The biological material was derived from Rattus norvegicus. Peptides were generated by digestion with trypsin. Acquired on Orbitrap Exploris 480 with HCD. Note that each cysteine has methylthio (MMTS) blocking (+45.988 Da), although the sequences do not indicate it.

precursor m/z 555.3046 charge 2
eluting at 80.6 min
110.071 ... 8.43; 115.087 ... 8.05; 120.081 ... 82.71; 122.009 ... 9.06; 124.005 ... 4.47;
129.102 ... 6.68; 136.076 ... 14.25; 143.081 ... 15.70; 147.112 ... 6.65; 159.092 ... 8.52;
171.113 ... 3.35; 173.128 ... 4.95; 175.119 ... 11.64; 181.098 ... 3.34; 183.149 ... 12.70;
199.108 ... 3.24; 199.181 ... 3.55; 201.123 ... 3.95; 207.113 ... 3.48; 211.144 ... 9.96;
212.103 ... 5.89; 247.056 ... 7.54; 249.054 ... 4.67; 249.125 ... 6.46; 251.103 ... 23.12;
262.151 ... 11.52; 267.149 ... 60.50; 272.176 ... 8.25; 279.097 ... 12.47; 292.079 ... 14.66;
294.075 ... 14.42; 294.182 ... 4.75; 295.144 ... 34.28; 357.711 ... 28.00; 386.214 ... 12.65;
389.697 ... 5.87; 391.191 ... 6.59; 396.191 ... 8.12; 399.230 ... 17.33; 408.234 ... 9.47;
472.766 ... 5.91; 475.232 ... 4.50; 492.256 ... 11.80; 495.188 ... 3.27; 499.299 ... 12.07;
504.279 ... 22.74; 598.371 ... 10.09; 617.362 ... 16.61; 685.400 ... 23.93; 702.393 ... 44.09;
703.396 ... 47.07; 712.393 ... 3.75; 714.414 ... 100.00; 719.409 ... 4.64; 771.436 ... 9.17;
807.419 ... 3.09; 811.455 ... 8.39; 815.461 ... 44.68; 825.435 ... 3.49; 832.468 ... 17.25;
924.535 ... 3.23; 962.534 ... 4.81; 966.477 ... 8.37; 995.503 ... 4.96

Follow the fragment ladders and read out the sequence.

Precursor m/z 555.3046, charge 2+, neutral mass 1108.595 Da.

Stepping through the y ions from the C-terminus, beginning from water plus a proton (19.018):
y1 175.119: +156.101 = R
y2 262.151: +87.032 = S
y3 391.191: +129.040 = E
y4 504.279: +113.088 = L/I
y5 617.362: +113.083 = L/I
y6 714.414: +97.052 = P
y7 815.461: +101.047 = T
y8 962.534: +147.073 = F
Between the last y ion and the whole peptide (MH+): 147.07 = F

Take a proton (1.007) as the start and read the b series from the N-terminus:
b2 295.144: +294.137 = tentatively F + F
b3 396.191: +101.047 = T
b? 719.409: +323.218 = a gap, not read here
From: last b ion; to: whole peptide (MH+ - H2O); difference: 372.18 = a gap, not read here

The peptide that matches is FFTPILESR, with a calculated mass of 1108.592 Da. The steps do not tell L from I, so the letters chosen there are not shown by the ladders.

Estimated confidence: 99%
Ion assignments: 120.081 immonium F | 171.113 internal-TP-CO | 175.119 y1 | 181.098 internal-TP-H2O | 183.149 internal-PI-CO | 199.108 internal-TP | 211.144 internal-PI | 249.125 internal-FT | 262.151 y2 | 267.149 a2 | 295.144 b2 | 357.711 y6++ | 391.191 y3 | 396.191 b3 | 399.230 y7-H2O++ | 408.234 y7++ | 472.766 y8-H2O++ | 475.232 b4-H2O | 504.279 y4 | 617.362 y5 | 714.414 y6 | 719.409 b6 | 815.461 y7 | 962.534 y8